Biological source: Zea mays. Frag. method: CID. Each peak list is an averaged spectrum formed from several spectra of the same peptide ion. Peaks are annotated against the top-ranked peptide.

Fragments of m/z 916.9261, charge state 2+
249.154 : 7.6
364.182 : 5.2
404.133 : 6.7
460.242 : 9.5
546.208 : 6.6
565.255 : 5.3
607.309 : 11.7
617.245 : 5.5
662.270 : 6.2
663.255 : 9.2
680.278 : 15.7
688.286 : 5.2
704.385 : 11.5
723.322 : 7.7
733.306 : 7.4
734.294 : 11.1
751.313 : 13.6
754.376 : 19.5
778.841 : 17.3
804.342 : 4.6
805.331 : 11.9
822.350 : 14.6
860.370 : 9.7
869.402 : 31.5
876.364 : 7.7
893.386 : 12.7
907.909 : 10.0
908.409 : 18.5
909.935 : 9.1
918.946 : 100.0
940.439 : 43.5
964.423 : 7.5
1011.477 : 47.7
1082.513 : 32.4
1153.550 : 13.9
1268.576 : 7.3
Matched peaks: 249.154 a2, 364.182 b3, 404.133 internal SSND, 460.242 y4, 565.255 b5, 607.309 y5, 662.270 b6-H2O, 663.255 b6-NH3, 680.278 b6, 723.322 a7, 733.306 b7-H2O, 734.294 b7-NH3, 751.313 b7, 754.376 y6, 778.841 y15++, 804.342 b8-H2O, 805.331 b8-NH3, 822.350 b8, 860.370 y16++, 869.402 y7, 876.364 b9-NH3, 893.386 b9, 907.909 precursor-H2O++, 908.409 precursor-H2O++ isotope, 940.439 y8, 964.423 b10, 1011.477 y9, 1082.513 y10, 1153.550 y11, 1268.576 y12
Sequence: LYSSNDAAAADFFDLGR
ID confidence: 99%
Modifications: none; Chemical formula: C81H117N21O28; Theoretical neutral mass: 1831.8377 Da; Explained intensity: 76%; Bond coverage: 12 of 16; Residues the ladder does not order: S4-N5, D14-R17